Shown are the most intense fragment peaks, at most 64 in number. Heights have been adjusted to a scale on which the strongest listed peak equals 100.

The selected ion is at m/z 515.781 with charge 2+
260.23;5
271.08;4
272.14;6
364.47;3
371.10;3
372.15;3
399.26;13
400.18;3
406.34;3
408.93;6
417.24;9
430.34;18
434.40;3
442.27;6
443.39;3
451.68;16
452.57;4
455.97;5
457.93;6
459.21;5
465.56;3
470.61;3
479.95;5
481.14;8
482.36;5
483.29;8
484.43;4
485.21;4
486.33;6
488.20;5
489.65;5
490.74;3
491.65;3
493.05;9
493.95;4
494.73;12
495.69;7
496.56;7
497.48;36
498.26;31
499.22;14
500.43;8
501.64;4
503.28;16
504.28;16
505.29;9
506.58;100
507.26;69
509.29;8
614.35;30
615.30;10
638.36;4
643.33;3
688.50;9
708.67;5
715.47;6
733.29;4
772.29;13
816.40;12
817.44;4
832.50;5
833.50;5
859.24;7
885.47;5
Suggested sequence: VDTTPTQLR (secure, 98%)
Explained intensity: 25%
Cleavages seen: 2 of 8
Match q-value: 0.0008
Protein match: homogentisate 1,2-dioxygenase (KP509_01G064800, A0A8T2VH88)
Protein positions: 146-154
Organism: Ceratopteris richardii
Precursor neutral mass: 1029.547 Da
Peak annotations:
260.23;5 = ?
271.08;4 = ?
272.14;6 = ?
364.47;3 = ?
371.10;3 = ?
372.15;3 = ?
399.26;13 = b4-H2O or y3-NH3
400.18;3 = ?
406.34;3 = ?
408.93;6 = ?
417.24;9 = b4
430.34;18 = ?
434.40;3 = ?
442.27;6 = ?
443.39;3 = ?
451.68;16 = ?
452.57;4 = ?
455.97;5 = ?
457.93;6 = ?
459.21;5 = ?
465.56;3 = ?
470.61;3 = ?
479.95;5 = ?
481.14;8 = ?
482.36;5 = ?
483.29;8 = ?
484.43;4 = ?
485.21;4 = ?
486.33;6 = ?
488.20;5 = ?
489.65;5 = ?
490.74;3 = ?
491.65;3 = ?
493.05;9 = ?
493.95;4 = ?
494.73;12 = ?
495.69;7 = ?
496.56;7 = ?
497.48;36 = ?
498.26;31 = ?
499.22;14 = ?
500.43;8 = ?
501.64;4 = ?
503.28;16 = ?
504.28;16 = ?
505.29;9 = ?
506.58;100 = precursor-H2O²⁺
507.26;69 = ?
509.29;8 = ?
614.35;30 = y5
615.30;10 = ?
638.36;4 = ?
643.33;3 = ?
688.50;9 = ?
708.67;5 = ?
715.47;6 = ?
733.29;4 = ?
772.29;13 = ?
816.40;12 = y7
817.44;4 = y7 M+1
832.50;5 = ?
833.50;5 = ?
859.24;7 = ?
885.47;5 = ?

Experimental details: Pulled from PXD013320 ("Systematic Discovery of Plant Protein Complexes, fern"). The material is from Ceratopteris richardii. The sample: run type: fraction series; material: frond extract; extract: native extract, size exclusion chromatography. The protease used was trypsin. The peptides were measured on Orbitrap Fusion. Fragment tolerance: 0.5 m/z.